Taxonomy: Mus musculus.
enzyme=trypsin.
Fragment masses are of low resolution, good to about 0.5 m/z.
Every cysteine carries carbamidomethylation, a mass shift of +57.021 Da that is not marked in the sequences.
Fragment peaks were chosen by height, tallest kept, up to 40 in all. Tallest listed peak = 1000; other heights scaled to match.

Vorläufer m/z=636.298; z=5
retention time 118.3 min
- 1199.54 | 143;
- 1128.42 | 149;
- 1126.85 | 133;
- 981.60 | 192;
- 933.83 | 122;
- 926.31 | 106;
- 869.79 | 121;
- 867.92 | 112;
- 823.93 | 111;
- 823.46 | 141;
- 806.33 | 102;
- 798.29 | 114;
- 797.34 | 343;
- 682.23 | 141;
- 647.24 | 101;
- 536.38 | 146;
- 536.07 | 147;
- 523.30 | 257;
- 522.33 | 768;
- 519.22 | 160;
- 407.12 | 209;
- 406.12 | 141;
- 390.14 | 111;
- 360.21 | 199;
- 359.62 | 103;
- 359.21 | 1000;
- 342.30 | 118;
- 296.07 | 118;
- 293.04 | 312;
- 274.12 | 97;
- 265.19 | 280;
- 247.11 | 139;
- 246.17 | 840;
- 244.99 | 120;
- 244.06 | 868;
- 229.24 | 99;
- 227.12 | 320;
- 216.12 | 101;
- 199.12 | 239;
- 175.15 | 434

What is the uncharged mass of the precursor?
In daltons, 3176.454, from (m/z − 1.00728) × 5.

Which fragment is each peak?
175.15 [y1 +R] | 246.17 [y2 +A] | 359.21 [y3 +L] | 522.33 [y4 +Y] | 682.23 [y5 +C] | 797.34 [y6 +D] | 926.31 [y7 +E] | 1128.42 [y18^2] | 806.33 [y19^3 +C] | 244.06 [b2 +DQ] | 407.12 [b3 +Y] | 536.07 [b4 +E] | 1126.85 [b18^2] | 227.12 [b2-17] | 390.14 [b3-17] | 519.22 [b4-17] | 216.12 [a2] | 1199.54 [y9-18 or y19-18^2] | 523.30 [y4 13C] | 798.29 [y6 13C]

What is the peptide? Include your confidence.
DQYELLCLDNTRKPVDQYEDCYLAR
Assignment confidence: 99%

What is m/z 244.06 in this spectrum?
Ion b2 is the peak at m/z 244.06: the first 2 residues (DQ), charge 1+.

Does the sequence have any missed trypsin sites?
1, namely after R12.